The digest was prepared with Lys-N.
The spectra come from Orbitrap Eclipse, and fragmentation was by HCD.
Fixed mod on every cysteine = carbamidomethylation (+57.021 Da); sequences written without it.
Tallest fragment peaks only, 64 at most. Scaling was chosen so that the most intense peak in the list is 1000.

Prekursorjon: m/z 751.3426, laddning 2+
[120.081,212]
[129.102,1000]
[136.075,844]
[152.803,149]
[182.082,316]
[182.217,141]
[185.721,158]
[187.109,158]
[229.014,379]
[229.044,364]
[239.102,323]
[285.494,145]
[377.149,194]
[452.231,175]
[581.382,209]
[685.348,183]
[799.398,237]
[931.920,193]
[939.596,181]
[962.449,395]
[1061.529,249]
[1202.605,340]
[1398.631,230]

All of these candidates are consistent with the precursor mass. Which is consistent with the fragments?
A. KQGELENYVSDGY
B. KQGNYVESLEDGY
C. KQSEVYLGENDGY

Candidate A: KQGELENYVSDGY.

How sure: 0.99
Peaks accounted for:
136.075	imm Y
182.082	y1
239.102	y2
685.348	b6
799.398	b7
962.449	b8
1061.529	b9